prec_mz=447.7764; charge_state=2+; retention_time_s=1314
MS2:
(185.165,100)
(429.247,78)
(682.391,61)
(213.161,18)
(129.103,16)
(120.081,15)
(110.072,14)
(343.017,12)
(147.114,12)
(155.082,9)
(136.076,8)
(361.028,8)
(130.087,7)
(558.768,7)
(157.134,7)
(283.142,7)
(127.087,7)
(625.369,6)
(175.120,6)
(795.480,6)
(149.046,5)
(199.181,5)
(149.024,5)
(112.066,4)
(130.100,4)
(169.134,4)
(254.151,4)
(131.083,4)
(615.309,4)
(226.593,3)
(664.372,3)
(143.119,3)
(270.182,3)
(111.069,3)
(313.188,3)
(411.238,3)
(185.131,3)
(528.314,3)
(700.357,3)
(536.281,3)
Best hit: VIGPVPGQK
Probability: 99%
Alternatives: none
Modified residues: none | Elemental formula: C41H71N11O11 | Calculated mass: 893.5335 Da | Explained intensity: 72% | Cleavages seen: 6 of 8 | Neutral mass: 893.538 Da
Peaks accounted for:
ion	m/z
GP-CO internal	127.087
y1-H2O	129.103
y1-NH3	130.087
y1	147.114
GP internal	155.082
a2	185.165
b2	213.161
GPV internal	254.151
b3	270.182
PGQ internal	283.142
y6++	313.188
y4-H2O	411.238
y4	429.247
y5	528.314
y6	625.369
y7	682.391
y8	795.480

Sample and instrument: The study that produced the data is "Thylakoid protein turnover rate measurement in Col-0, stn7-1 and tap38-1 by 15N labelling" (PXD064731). Organism of origin: Arabidopsis thaliana. Sample conditions: strain: Col-0; genotype: wild type; treatment: 15N metabolic labelling. Proteins were subjected to digestion with trypsin. The measurements used Orbitrap Exploris 240 as the mass spectrometer and HCD for fragmentation.